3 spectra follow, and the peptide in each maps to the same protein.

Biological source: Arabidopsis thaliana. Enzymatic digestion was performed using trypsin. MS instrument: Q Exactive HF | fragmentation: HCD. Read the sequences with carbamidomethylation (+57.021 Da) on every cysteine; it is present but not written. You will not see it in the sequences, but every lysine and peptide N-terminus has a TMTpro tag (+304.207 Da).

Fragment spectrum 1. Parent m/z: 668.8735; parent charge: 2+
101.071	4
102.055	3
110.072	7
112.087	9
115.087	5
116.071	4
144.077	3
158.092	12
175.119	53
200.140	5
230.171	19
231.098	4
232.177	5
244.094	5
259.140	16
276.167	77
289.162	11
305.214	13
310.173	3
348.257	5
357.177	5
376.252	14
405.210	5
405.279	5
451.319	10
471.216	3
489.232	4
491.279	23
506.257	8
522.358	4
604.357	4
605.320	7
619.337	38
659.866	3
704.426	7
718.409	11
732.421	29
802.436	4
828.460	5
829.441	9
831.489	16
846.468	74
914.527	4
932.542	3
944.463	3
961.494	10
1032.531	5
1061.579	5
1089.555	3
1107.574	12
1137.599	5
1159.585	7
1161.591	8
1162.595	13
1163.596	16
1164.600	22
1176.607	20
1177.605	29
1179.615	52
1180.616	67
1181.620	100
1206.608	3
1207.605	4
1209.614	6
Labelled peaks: y1 +R (175.119); y2 +T (276.167); y3 +E (405.210); y4 +T (506.257); y5 +V (605.320); y6 +I (718.409); y7 +Q (846.468); y8 +D (961.494); b1 +A (376.252); b2 +D (491.279); b3 +Q (619.337); b4 +I (732.421); b5 +V (831.489); b6 +T (932.542); b7 +E (1061.579); y1-NH3 (158.092); y2-NH3 (259.140); y4-NH3 (489.232); y7-H2O (828.460); y7-NH3 (829.441); y8-NH3 (944.463); b6-H2O (914.527); a1 (348.257); a4 (704.426); p-H2O++ (659.866); int. TE (231.098); int. DQ (244.094); int. DQI (357.177); imm Q (101.071); imm E (102.055); imm R-NH3 (112.087); tag ion (305.214)
Match: ADQIVTETR
Reliability: 99%
Competing matches: none

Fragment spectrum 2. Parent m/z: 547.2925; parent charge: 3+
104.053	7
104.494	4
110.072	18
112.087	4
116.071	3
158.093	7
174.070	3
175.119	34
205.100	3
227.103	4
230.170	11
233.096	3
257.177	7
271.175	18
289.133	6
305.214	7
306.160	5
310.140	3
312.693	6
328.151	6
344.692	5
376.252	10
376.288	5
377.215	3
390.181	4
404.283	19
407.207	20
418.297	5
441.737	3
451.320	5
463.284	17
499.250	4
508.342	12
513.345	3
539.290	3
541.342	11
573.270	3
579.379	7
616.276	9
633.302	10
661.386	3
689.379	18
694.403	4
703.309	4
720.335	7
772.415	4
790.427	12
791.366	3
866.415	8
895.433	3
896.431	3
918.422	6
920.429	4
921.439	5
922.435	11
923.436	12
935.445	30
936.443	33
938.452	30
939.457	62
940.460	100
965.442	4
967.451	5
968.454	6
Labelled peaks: y1 +K (451.320); y2 +G (508.342); y3 +A (579.379); y4 +D (694.403); b1 +V (404.283); b2 +H (541.342); b2++ (271.175); b3++ +M(ox) (344.692); a1 (376.288); a2 (513.345); imm M (104.053); imm H (110.072); tag ion (305.214)
Match: VHM(ox)EEDAGK
Reliability: 99%
Competing matches: none

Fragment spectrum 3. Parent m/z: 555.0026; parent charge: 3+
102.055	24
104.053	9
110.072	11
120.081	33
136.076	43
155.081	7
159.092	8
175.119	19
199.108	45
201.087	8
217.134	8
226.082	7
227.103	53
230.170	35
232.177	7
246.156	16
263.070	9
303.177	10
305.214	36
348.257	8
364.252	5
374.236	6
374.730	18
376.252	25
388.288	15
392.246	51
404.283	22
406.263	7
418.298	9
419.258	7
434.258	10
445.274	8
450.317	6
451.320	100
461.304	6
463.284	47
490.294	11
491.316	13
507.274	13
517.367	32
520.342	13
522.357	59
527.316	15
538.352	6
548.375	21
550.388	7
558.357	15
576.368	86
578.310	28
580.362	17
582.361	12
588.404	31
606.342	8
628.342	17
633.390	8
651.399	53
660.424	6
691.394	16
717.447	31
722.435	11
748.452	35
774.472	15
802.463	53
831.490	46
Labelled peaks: y1 +K (451.320); y2 +A (522.357); y3 +E (651.399); y4 +P (748.452); y4++ (374.730); b1 +A (376.252); b2 +S (463.284); b3 +L (576.368); b5 +PE (802.463); y3-H2O (633.390); b2-H2O (445.274); b3-H2O (558.357); a1 (348.257); a3 (548.375); a5 (774.472); imm E (102.055); tag ion (305.214)
Match: ASLPELPEAK
Reliability: 99%
Competing matches: none

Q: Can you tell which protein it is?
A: Glutamyl-tRNA(Gln) amidotransferase subunit B, chloroplastic/mitochondrial (GATB, Q9FV81).

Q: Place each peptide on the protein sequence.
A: VHMEEDAGK (192-200), ADQIVTETR (313-321), ASLPELPEAK (365-374).

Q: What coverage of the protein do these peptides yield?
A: Of 550 residues, they cover 28 (5%).